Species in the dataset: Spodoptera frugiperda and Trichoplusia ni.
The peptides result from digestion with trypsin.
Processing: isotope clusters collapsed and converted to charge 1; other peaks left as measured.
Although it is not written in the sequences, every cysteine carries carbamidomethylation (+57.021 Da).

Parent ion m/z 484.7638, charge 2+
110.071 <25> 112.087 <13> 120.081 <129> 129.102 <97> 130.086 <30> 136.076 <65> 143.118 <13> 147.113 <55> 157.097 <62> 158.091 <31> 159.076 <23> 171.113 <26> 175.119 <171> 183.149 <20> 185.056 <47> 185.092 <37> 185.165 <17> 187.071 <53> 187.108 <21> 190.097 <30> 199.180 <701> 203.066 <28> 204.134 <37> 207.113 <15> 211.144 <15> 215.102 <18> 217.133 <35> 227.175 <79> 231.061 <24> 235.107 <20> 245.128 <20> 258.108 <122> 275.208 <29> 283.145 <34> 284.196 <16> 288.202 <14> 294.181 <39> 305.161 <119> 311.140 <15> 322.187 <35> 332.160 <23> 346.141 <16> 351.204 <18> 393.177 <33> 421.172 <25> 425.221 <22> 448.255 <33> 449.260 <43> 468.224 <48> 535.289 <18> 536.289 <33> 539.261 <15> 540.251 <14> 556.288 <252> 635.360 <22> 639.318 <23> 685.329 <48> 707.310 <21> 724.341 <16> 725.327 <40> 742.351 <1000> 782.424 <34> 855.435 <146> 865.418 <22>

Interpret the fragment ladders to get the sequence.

A neutral mass of 967.513 Da follows from the precursor at m/z 484.7638 with charge 2+.

y-ion ladder, read starting at the C-terminus, from H2O plus a proton (19.018):
y1 175.119: +156.101 = R
y2 322.187: +147.068 = F
y4 556.288: +234.101 = maybe A + Y, or F + S, or H + P; order not shown
y5 685.329: +129.041 = E
y6 742.351: +57.022 = G
y7 855.435: +113.084 = L/I
Final y -> MH+: 113.09 = L/I

Start at 1.007 (a proton) and follow the b series from the N-terminus:
b2 227.175: +226.168 = a gap consistent with L/I + L/I
b3 284.196: +57.021 = G

The steps fix LLGE[gap 234.101]FR, where a mass stands for residues that they leave open. Read L as L or I.

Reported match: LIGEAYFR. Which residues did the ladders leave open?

Gap 234.101 -> AY (234.100)
The peptide's calculated mass is 967.513 Da.

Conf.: 99%
Interpreted peaks: 175.119 [y1+] | 322.187 [y2+] | 556.288 [y4+] | 685.329 [y5+] | 742.351 [y6+] | 855.435 [y7+] | 227.175 [b2+] | 284.196 [b3+] | 158.091 [y1-NH3+] | 305.161 [y2-NH3+] | 468.224 [y3-NH3+] | 539.261 [y4-NH3+] | 724.341 [y6-H2O+] | 725.327 [y6-NH3+] | 199.180 [a2+] | 143.118 [internal-IG-CO] | 159.076 [internal-GE-CO] | 171.113 [internal-IG] | 187.071 [internal-GE] | 207.113 [internal-AY-CO] | 235.107 [internal-AY] | 258.108 [internal-GEA] | 283.145 [internal-YF-CO] | 311.140 [internal-YF] | 421.172 [internal-GEAY] | 112.087 [imm R-NH3] | 120.081 [imm F] | 136.076 [imm Y]